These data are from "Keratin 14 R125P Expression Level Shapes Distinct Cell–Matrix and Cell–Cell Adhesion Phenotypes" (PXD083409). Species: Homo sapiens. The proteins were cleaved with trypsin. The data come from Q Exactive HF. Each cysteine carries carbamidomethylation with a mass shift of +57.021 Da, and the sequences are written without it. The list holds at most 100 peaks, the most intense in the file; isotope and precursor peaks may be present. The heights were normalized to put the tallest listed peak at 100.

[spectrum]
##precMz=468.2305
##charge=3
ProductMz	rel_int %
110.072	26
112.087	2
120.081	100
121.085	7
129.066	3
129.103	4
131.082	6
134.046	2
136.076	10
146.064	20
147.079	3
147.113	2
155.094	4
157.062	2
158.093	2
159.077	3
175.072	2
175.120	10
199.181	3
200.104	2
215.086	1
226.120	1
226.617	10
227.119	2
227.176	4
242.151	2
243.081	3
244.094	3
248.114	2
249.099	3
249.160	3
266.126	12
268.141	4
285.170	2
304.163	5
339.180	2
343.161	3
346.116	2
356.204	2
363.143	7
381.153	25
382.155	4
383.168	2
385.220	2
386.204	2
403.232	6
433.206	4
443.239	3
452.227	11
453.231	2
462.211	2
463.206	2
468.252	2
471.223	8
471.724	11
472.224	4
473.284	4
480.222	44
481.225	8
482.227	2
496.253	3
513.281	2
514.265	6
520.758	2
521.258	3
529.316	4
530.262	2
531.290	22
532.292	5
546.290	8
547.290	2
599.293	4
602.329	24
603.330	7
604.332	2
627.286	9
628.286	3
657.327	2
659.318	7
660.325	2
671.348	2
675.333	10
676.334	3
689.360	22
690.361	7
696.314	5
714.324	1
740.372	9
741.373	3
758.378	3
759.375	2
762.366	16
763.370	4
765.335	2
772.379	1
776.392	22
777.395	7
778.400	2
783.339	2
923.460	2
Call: HQDVFSSAQRLD (confidence 0.99)
Modifications: none
Molecular formula: C59H91N19O21
Mass error: +4.3 ppm
Bonds covered: 9 of 11
Taxon: Homo sapiens
Matched peaks: 134.046 y1 | 403.232 y3 | 531.290 y4 | 602.329 y5 | 689.360 y6 | 776.392 y7 | 923.460 y8 | 266.126 b2 | 381.153 b3 | 480.222 b4 | 627.286 b5 | 714.324 b6 | 385.220 y3-H2O | 386.204 y3-NH3 | 513.281 y4-H2O | 514.265 y4-NH3 | 671.348 y6-H2O | 758.378 y7-H2O | 248.114 b2-H2O | 249.099 b2-NH3 | 363.143 b3-H2O | 462.211 b4-H2O | 696.314 b6-H2O | 783.339 b7-H2O | 452.227 a4 | 599.293 a5 | 131.082 int(SA-CO) | 147.079 int(SS-CO) | 157.062 int(SS-H2O) | 159.077 int(SA) | 175.072 int(SS) | 200.104 int(AQ) | 244.094 int(QD) | 285.170 int(QR) | 343.161 int(QDV) | 356.204 int(AQR) | 443.239 int(SAQR) | 110.072 immonium H | 112.087 immonium R-NH3 | 120.081 immonium F | 121.085 immonium F M+1 | 382.155 b3 M+1 | 453.231 a4 M+1 | 481.225 b4 M+1 | 482.227 b4 M+2 | 532.292 y4 M+1 | 603.330 y5 M+1 | 604.332 y5 M+2 | 628.286 b5 M+1 | 690.361 y6 M+1 | 759.375 y7-H2O M+1 | 777.395 y7 M+1 | 778.400 y7 M+2